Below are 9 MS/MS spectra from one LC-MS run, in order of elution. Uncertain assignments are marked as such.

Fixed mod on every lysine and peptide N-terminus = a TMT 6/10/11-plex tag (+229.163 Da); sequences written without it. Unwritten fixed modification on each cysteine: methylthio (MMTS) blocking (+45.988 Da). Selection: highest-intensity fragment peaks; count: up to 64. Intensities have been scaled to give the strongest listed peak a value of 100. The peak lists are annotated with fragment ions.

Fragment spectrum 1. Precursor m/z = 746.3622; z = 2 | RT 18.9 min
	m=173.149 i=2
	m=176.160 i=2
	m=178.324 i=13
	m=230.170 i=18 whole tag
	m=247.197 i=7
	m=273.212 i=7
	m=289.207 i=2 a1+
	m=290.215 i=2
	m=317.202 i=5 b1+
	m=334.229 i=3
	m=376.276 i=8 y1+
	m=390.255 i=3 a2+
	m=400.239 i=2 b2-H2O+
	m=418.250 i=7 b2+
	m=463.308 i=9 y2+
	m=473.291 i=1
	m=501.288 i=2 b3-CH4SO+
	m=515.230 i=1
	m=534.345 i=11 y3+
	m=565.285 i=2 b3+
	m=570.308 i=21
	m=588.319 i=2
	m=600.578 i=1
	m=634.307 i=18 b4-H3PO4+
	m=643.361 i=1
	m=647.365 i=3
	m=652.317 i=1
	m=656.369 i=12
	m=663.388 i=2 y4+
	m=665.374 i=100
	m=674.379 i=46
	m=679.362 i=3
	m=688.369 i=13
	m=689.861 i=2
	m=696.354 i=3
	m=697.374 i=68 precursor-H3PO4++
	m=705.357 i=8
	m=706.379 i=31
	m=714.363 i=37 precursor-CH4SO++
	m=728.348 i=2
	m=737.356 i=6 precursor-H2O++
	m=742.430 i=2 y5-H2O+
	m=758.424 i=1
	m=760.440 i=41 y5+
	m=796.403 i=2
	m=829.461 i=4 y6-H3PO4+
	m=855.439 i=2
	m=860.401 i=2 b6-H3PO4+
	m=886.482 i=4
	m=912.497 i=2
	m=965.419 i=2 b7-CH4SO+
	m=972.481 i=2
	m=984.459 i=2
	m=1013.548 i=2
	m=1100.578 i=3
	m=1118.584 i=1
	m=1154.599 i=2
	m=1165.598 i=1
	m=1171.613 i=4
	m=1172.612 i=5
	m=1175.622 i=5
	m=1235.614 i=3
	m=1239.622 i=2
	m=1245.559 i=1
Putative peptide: STM[Oxidation]S[Phospho]PEASK
Assignment confidence: 99%
Calculated mass: 1490.7094 Da | Precursor error: +0.3 ppm | Measured neutral mass: 1490.710 Da | Cleavage: one end was not made by the enzyme

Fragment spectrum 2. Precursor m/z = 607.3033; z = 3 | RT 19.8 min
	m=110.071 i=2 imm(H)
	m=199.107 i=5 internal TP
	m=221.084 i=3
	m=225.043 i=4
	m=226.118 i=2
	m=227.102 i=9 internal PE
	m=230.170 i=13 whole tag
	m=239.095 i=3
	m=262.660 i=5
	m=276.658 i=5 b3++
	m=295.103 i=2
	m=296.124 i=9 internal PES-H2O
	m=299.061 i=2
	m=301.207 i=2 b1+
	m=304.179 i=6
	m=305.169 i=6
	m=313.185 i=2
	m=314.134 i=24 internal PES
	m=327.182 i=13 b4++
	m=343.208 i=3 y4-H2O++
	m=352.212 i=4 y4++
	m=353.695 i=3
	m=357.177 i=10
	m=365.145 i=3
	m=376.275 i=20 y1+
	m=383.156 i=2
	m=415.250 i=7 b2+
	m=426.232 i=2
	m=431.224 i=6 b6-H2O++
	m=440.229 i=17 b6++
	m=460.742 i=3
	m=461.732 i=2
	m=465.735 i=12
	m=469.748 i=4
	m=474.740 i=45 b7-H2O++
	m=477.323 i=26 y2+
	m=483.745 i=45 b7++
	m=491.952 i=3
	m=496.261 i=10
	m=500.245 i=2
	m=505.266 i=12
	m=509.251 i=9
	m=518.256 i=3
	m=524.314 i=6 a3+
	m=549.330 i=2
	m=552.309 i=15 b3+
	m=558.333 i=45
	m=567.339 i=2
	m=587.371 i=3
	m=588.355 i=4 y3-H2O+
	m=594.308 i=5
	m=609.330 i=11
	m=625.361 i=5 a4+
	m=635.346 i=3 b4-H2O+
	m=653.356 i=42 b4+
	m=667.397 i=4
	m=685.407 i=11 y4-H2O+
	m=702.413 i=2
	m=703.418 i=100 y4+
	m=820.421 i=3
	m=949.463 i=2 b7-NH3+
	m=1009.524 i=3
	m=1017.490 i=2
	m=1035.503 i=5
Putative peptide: ANHTPESCPETK picked at isotope +2
Assignment confidence: 99%
Calculated mass: 1816.8853 Da | Measured neutral mass: 1818.888 Da (M+2 peak)

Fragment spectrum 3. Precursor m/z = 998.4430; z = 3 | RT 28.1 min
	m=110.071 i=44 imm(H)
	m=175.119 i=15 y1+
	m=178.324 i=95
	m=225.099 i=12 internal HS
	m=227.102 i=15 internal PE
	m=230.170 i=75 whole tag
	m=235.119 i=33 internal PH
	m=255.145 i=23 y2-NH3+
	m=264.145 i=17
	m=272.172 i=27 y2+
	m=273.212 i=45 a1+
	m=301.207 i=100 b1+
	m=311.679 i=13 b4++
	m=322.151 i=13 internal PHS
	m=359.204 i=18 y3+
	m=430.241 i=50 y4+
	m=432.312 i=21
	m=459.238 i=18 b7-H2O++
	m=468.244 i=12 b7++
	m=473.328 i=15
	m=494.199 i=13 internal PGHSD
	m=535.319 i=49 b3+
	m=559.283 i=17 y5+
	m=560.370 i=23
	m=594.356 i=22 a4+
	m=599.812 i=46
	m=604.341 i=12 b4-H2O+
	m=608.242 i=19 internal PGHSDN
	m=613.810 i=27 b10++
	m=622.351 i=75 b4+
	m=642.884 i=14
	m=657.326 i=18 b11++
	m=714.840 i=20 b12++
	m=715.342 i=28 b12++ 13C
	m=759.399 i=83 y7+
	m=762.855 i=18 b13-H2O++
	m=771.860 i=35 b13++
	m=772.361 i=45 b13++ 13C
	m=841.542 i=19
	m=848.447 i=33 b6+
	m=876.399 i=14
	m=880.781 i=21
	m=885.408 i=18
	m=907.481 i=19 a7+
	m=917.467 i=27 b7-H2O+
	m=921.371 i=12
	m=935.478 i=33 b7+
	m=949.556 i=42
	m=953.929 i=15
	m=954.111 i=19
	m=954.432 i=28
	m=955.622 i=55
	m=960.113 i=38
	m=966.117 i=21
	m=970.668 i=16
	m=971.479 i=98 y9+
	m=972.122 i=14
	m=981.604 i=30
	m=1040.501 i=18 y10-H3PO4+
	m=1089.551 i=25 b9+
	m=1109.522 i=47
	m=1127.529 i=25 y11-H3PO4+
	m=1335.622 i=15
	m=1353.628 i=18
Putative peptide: APHSPESPGHSDNPQSS[Phospho]PDSLEASPR picked at isotope +1
Assignment confidence: 90%
Could also be: APHSPESPGHSDNPQ[Deamidated]S[Phospho]SPDSLEASPR 5%
Calculated mass: 2991.3199 Da | Measured neutral mass: 2992.307 Da (M+1 peak)

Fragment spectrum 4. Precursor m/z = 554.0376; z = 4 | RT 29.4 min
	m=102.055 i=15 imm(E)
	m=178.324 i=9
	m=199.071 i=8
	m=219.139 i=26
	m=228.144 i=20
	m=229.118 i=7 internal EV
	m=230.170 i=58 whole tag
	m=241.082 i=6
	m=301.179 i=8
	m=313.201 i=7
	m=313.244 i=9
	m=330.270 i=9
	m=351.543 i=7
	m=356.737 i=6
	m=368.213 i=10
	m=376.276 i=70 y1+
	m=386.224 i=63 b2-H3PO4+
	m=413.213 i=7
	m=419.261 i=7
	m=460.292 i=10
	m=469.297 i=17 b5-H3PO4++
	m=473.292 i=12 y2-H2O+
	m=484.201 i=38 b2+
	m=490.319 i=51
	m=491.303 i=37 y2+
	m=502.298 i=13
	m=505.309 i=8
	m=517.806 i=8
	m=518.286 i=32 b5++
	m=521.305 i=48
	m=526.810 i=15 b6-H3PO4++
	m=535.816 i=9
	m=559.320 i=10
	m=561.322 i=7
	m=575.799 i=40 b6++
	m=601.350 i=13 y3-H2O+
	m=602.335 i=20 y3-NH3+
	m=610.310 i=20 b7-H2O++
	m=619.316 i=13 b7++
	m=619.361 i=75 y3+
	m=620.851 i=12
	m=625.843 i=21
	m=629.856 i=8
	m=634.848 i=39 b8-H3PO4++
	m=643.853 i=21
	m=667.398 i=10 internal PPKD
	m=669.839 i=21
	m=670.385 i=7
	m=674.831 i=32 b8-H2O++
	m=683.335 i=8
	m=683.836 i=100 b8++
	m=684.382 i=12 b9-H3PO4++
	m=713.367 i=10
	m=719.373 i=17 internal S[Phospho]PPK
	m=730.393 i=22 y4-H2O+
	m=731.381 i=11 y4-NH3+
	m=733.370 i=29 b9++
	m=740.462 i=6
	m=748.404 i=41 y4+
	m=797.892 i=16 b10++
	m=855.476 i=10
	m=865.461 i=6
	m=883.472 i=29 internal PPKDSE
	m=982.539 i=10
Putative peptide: SS[Phospho]PPKDSEVEQN[Deamidated]K
Assignment confidence: 75%
Could also be: SS[Phospho]PPKDSEVEQ[Deamidated]NK 15%
Measured neutral mass: 2212.121 Da

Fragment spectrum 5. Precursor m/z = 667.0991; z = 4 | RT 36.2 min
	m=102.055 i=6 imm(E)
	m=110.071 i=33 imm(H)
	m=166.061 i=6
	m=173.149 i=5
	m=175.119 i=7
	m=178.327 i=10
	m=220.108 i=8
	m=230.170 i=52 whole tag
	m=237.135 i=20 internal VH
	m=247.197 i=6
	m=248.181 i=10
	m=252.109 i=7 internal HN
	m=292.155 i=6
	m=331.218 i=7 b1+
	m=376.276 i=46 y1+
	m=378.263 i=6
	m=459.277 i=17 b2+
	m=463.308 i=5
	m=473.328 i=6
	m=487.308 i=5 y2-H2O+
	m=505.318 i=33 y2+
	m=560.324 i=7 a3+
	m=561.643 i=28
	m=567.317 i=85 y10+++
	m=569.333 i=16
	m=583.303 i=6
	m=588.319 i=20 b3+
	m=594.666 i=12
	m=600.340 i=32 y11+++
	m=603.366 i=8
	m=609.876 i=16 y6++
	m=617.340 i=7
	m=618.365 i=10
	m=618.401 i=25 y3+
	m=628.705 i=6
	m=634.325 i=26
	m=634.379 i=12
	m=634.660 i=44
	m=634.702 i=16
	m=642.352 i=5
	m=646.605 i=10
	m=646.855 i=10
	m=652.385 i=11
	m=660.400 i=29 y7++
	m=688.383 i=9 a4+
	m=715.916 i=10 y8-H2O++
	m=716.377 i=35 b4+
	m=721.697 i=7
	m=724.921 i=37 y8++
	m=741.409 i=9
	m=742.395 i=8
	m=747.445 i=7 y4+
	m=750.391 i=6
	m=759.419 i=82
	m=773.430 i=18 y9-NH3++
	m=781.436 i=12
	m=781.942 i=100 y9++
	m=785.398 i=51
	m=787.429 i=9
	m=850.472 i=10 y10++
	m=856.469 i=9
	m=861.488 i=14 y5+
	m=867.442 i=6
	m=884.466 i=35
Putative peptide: TQEQCVHNETKNELEK picked at isotope +2
Assignment confidence: 98%
Calculated mass: 2662.3663 Da | Measured neutral mass: 2664.367 Da (M+2 peak)

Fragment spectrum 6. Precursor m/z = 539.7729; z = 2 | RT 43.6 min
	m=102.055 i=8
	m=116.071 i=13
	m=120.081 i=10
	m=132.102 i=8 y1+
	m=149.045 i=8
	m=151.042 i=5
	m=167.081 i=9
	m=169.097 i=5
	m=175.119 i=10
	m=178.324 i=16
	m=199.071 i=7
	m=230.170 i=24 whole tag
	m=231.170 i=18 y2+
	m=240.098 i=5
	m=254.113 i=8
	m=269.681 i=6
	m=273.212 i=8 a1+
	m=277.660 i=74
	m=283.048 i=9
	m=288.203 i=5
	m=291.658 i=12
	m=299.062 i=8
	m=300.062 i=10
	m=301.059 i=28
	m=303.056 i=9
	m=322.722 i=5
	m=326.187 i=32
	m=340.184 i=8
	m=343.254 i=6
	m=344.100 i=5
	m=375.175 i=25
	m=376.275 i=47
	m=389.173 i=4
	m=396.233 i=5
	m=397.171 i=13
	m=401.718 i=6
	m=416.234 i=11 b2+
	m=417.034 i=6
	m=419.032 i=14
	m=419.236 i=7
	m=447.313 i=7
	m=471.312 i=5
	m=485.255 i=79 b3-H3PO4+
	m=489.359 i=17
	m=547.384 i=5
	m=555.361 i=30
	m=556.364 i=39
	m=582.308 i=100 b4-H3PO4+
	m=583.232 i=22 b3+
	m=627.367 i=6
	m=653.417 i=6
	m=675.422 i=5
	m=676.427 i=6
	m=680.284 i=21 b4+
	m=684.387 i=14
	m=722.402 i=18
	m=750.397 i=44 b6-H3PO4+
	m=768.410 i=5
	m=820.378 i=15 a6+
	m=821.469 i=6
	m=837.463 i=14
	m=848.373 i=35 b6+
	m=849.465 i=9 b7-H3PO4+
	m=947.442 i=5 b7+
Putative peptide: ADS[Phospho]PPAVI
Assignment confidence: 99%
Calculated mass: 1077.5310 Da | Precursor error: +0.2 ppm | Measured neutral mass: 1077.531 Da | Cleavage: one end was not made by the enzyme

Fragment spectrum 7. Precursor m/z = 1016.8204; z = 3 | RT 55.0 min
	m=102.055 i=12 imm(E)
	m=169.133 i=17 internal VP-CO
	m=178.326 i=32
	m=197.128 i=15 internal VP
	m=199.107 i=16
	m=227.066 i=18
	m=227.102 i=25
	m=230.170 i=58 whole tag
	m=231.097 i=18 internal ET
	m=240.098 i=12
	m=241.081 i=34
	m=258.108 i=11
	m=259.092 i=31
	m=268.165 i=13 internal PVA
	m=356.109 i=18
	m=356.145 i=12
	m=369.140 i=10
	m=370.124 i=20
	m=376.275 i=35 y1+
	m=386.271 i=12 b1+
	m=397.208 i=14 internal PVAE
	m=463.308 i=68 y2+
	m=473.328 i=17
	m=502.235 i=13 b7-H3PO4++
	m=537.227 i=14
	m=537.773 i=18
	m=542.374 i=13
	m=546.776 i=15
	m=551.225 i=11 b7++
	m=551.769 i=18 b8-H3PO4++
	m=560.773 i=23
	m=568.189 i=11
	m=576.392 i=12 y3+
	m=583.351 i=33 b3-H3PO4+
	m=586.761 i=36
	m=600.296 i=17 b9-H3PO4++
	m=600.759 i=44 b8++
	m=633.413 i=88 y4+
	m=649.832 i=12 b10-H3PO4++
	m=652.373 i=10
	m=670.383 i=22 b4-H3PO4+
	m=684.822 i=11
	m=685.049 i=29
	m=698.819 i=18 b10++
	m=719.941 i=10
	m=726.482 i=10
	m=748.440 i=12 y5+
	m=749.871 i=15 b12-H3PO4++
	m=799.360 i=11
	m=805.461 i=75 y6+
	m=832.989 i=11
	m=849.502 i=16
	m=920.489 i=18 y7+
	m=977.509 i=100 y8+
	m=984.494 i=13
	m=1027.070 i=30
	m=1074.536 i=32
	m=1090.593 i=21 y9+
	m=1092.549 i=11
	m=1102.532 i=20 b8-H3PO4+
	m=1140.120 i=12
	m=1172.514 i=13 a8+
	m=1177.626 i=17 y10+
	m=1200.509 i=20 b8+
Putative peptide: RQS[Phospho]SPSCVPVAETSSSIGN[Deamidated]GDGISK
Assignment confidence: 90%
Calculated mass: 3047.4347 Da | Precursor error: +1.5 ppm | Measured neutral mass: 3047.439 Da

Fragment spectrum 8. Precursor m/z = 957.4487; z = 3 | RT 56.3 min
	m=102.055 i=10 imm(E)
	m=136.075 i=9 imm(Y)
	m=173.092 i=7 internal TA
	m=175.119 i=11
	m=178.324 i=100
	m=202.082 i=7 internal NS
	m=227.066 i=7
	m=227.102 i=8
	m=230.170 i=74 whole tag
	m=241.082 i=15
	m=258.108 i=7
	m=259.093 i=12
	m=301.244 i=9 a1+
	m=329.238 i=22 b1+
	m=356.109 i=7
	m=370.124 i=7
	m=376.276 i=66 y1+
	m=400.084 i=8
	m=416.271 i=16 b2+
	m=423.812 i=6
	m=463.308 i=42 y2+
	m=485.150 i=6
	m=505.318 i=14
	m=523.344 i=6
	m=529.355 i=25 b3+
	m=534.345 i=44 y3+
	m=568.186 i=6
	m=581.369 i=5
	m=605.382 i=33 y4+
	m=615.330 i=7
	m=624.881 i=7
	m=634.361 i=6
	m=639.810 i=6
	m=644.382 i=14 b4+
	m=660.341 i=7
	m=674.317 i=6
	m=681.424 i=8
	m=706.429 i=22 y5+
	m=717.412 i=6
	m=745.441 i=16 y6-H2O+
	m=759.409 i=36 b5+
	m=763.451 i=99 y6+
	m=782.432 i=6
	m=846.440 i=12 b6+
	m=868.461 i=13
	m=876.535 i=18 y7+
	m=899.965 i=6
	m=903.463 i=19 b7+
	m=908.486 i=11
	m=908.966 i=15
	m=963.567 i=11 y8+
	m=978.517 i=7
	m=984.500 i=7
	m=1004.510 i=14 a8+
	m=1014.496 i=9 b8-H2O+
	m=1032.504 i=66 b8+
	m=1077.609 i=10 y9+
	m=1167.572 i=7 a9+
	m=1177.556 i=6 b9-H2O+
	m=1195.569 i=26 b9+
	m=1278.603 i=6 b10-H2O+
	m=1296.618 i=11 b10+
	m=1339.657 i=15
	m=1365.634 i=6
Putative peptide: VSIN[Deamidated]DSGEYTCM[Oxidation]AENSIGTAASK picked at isotope +1
Assignment confidence: 90%
Calculated mass: 2868.3233 Da | Measured neutral mass: 2869.324 Da (M+1 peak)

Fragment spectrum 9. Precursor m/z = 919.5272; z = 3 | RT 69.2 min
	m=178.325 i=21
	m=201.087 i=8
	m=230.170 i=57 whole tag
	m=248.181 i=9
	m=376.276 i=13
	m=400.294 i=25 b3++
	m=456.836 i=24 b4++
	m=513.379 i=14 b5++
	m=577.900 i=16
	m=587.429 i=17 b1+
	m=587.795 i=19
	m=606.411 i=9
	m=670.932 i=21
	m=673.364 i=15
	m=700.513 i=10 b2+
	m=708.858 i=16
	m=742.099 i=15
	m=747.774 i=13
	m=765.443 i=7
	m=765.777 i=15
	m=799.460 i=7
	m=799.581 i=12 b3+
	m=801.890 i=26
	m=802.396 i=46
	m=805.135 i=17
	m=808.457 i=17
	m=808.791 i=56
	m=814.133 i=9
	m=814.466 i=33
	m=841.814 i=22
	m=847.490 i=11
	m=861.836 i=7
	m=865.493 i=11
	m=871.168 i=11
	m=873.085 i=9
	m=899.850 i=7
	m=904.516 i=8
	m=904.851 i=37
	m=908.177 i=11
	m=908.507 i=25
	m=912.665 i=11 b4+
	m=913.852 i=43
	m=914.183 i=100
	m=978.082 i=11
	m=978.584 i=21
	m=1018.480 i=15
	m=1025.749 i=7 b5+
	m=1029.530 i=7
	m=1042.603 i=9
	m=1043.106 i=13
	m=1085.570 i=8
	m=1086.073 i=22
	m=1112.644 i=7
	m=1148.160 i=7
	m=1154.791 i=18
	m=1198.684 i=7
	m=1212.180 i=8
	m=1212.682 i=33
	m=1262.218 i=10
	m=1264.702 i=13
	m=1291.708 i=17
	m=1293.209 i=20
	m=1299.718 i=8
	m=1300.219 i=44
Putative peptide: KIVLLM[Oxidation]AYSGKGYHGMQR picked at isotope +1
Assignment confidence: 25%
Could also be: KIVLLMAYSGKGYHGM[Oxidation]Q[Deamidated]R 15%; KIVLLM[Oxidation]AYSGKGYHGMQ[Deamidated]R 5%; anything else 55%
Measured neutral mass: 2755.560 Da (M+1 peak)

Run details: The sample derives from Mus musculus. Tissue proteins extracted, trypsin digested, TMT 10-plex labeled and pooled; acetyl-lysine immunoaffinity enrichment, then TiO2 phosphopeptide enrichment of flow-through; 2D nanoLC-MS/MS on Dionex UltiMate 3000 with Orbitrap Fusion Lumos, MS2 quantification. Recorded for this sample: strain: C57BL/6J; material: quadriceps muscle; extract: TiO2 phosphopeptide enrichment (acetyl-lysine flow-through); sex: male; mixed groups: young, aged, aged + Corylin, pooled reference. The proteins were cleaved with trypsin. Acquisition instrument: Orbitrap Fusion Lumos.